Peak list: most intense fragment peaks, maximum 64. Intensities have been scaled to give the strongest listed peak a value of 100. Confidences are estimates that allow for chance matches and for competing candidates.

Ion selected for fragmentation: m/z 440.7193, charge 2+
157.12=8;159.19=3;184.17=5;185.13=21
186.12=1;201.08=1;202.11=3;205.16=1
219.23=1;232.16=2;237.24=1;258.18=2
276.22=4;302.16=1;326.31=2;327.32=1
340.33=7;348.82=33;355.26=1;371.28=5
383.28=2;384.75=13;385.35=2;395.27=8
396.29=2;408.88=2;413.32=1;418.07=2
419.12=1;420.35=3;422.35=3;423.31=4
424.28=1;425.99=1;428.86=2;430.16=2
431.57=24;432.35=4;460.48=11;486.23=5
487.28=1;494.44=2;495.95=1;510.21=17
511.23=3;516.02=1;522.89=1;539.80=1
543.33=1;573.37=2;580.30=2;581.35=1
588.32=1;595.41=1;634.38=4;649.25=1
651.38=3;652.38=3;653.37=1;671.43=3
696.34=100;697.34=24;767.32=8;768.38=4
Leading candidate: LAWDYGR
Certainty: 99%
Also possible: none
Modified residues: none
Chemical formula: C41H57N11O11
Theoretical neutral mass: 879.4239 Da
Intensity explained: 70%
Backbone bonds with an ion: 5 of 6
Measured neutral mass: 879.424 Da
Order not fixed by the main ion series: G6-R7
Identified fragments: 157.12: a2 or y1-H2O; 159.19: imm(W); 185.13: b2; 232.16: y2; 348.82: y5++; 371.28: b3; 395.27: y3; 396.29: y3 13C; 431.57: p-H2O++; 486.23: b4; 487.28: b4 13C; 510.21: y4; 511.23: y4 13C; 696.34: y5; 697.34: y5 13C; 767.32: y6; 768.38: y6 13C

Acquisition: The biological source of the sample is Magallana gigas. The sample: material: gill mitochondria; extract: phosphoprotein-enriched mitochondrial proteins. enzyme=trypsin. Fragment tolerance: 0.5 m/z.